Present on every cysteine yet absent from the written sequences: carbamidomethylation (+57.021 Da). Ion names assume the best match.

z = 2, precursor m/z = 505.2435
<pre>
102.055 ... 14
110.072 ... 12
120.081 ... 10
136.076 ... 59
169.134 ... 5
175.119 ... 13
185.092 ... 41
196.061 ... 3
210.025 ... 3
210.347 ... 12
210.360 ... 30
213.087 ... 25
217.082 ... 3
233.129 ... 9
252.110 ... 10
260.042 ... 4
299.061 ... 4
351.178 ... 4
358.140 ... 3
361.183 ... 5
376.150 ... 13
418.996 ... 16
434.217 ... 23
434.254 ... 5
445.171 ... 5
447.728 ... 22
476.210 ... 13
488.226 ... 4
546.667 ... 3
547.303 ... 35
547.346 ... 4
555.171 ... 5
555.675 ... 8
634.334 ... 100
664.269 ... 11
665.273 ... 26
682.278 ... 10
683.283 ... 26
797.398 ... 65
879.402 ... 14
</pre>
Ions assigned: 175.119 -> y1, 434.217 -> y3, 547.303 -> y4, 634.334 -> y5, 797.398 -> y6, 447.728 -> y7^2+, 213.087 -> b2, 376.150 -> b3, 358.140 -> b3-H2O, 445.171 -> b4-H2O, 185.092 -> a2, 136.076 -> imm Y
Leading candidate: DPYSICVR
Estimated probability: 99%
Elemental formula: C43H68N12O14S | Calculated mass: 1008.4699 Da | Precursor error: +2.6 ppm | Matched intensity: 60% | Cleavages seen: 6 of 7 | From protein: A disintegrin and metalloproteinase with thrombospondin motifs 3 (ADAMTS3, O15072)

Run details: Biological source: Homo sapiens. The sample: strain: U2OS; material: cells; method: Q Exactive HF; fraction: F1. The enzyme used for digestion was trypsin. Precursor fragmentation: HCD.